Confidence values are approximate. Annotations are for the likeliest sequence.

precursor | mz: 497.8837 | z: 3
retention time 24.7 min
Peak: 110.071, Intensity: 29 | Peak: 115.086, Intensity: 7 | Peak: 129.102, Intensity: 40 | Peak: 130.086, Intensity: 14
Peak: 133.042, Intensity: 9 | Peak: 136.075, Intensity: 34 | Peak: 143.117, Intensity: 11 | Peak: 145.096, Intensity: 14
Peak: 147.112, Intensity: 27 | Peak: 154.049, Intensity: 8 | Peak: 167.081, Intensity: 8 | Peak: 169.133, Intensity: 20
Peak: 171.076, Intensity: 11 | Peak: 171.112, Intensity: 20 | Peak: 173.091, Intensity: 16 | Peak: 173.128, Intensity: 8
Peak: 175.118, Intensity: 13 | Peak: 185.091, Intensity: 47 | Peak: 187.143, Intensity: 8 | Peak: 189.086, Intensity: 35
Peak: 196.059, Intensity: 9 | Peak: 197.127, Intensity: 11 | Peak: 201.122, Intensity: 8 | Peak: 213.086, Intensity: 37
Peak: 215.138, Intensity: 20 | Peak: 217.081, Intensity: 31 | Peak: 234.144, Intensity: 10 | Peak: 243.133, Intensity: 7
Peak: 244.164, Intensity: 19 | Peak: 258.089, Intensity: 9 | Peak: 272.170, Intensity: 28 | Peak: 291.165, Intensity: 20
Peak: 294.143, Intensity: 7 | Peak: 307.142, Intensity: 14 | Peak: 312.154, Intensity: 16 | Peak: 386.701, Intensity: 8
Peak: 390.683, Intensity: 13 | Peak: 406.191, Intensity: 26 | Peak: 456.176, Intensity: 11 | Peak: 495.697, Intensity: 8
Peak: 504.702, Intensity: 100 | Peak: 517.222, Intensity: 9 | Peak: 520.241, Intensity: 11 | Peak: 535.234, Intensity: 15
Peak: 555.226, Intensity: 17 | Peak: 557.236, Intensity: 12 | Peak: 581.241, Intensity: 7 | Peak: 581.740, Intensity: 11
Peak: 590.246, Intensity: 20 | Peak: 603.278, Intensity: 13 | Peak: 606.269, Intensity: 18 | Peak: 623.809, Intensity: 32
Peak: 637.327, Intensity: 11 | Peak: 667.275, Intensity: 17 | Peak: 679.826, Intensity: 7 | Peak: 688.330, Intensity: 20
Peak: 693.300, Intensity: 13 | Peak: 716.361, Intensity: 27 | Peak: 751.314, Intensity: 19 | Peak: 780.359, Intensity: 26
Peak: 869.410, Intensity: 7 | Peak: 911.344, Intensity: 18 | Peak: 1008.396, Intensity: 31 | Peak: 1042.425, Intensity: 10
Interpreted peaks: y1 +K 147.112; y2 +C(+57.02) 307.142; y4 +SY 557.236; y6 +GH 751.314; y7 +C(+57.02) 911.344; y7^2 456.176; y8 +P 1008.396; y8^2 504.702; y9^2 +T 555.226; b2 +DP 213.086; b3 +V 312.154; y1-H2O 129.102; y1-NH3 130.086; y8-H2O^2 495.697; y10-H2O^2 581.740; b3-H2O 294.143; a2 185.091; immonium H 110.071; immonium C(cam) 133.042; immonium Y 136.075
Ranking: {"DPVATPC(+57.02)GHSYC(+57.02)K": "99%"}
Modifications: carbamidomethylation on C7 and carbamidomethylation on C12
Formula: C62H94N18O21S2
Monoisotopic mass: 1490.6282 Da
Precursor mass error: +0.7 ppm
Explained intensity: 43%
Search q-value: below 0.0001
Neutral mass: 1490.629 Da
Order not shown by the fragments: D1-P2, G8-H9, S10-Y11

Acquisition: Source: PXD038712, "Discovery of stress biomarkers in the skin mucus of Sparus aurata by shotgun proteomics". The sample was taken from Sparus aurata. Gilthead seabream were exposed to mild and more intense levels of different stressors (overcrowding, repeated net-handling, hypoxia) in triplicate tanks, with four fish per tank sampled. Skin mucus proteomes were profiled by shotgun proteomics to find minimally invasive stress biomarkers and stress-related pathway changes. Sample details: material: skin mucus; treatment: hypoxia. Digestion: trypsin. The instrument was Q Exactive.